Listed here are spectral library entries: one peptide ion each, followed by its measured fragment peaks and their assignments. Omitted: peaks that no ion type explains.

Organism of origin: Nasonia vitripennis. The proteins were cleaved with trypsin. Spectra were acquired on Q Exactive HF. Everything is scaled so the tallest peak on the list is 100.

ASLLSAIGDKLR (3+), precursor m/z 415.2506
[
86.097: 100 "L/I immonium"
131.081: 23 "a2"
141.065: 2 "b2-H2O"
143.118: 5 "int IG-CO"
157.134: 2 "int AI-CO"
159.076: 17 "b2"
171.112: 4 "int IG"
173.128: 24 "int SL-CO"
175.118: 9 "y1"
183.112: 6 "int SL-H2O"
185.128: 2 "int AI"
199.180: 25 "int LL-CO"
201.123: 18 "int SL"
227.174: 11 "int LL"
254.149: 16 "b3-H2O"
272.160: 7 "b3"
288.202: 1 "y2"
351.218: 8 "y6++"
386.736: 8 "y7++"
421.248: 2 "y8-H2O++"
430.252: 36 "y8++"
477.791: 1 "y9-H2O++"
486.794: 21 "y9++"
531.321: 2 "y4"
543.333: 5 "y10++"
586.851: 5 "y11++"
588.346: 34 "y5"
701.432: 15 "y6"
772.471: 11 "y7"
859.498: 27 "y8"
972.582: 4 "y9"
]
ID confidence: 99%

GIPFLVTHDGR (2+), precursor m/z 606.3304
[
86.097: 33 "L/I immonium"
110.071: 17 "H immonium"
120.081: 31 "F immonium"
143.118: 33 "a2"
171.112: 6 "b2"
175.119: 11 "y1"
217.133: 40 "int PF-CO"
232.140: 35 "y2"
233.165: 5 "int FL-CO"
245.128: 49 "int PF"
261.158: 2 "int FL"
268.164: 2 "b3"
347.167: 3 "y3"
358.212: 32 "int IPF"
399.216: 12 "y7++"
415.232: 6 "b4"
457.280: 8 "int PFLV"
472.750: 11 "y8++"
484.226: 13 "y4"
500.322: 2 "a5"
512.267: 3 "y9-H2O++"
521.276: 100 "y9++"
528.314: 2 "b5"
585.273: 49 "y5"
684.341: 52 "y6"
797.425: 51 "y7"
944.492: 22 "y8"
1041.543: 23 "y9"
]
ID confidence: 99%

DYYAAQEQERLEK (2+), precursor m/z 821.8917
[
129.102: 100 "y1-H2O"
130.086: 12 "y1-NH3"
136.075: 42 "Y immonium"
147.113: 36 "y1"
251.101: 38 "a2"
258.144: 22 "y2-H2O"
276.153: 8 "y2"
279.096: 42 "b2"
442.157: 39 "b3"
513.195: 21 "b4"
682.838: 31 "y11++"
764.364: 13 "y12++"
931.463: 13 "y7"
1059.539: 30 "y8"
1130.566: 39 "y9"
1201.613: 35 "y10"
]
ID confidence: 99%